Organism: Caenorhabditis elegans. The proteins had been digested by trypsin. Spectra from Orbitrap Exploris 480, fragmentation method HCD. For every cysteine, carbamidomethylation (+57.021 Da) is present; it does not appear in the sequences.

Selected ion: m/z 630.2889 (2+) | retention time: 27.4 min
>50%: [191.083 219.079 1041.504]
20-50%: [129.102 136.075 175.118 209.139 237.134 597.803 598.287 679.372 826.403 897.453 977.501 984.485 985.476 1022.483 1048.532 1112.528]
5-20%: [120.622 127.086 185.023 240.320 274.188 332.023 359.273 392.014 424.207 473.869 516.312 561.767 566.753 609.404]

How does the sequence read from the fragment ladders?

The precursor at m/z 630.2889, charge 2+, has a neutral mass of 1258.563 Da.

Series: y; read from: C-terminus; start: water plus a proton (19.018):
y1 175.118: +156.100 = R
y2 274.188: +99.070 = V
y4 516.312: +242.124 = a mass that would fit E + L/I, or K + N
y5 679.372: +163.060 = Y
y6 826.403: +147.031 = M(+15.99)
y7 897.453: +71.050 = A
y8 984.485: +87.032 = S
y9 1041.504: +57.019 = G
y10 1112.528: +71.024 = A
The last y ion falls 147.04 short of MH+, which corresponds to M(+15.99)

From these steps alone: M[Oxidation]AGSAM[Oxidation]Y<242.124>VR.

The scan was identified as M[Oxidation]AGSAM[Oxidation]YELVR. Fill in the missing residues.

242.124: EL, 242.127 by calculation
Peptide mass: 1258.569 Da (calculated).

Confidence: high
Fragment assignments:
a2	191.083
y9	1041.504
b2	219.079
y6	826.403
imm. Y	136.075
y9-CH4SO	977.501
y1	175.118
y8	984.485
y7	897.453
y10-CH4SO	1048.532
y5	679.372
y10	1112.528
precursor-CH4SO++	598.287
y4	516.312
y2	274.188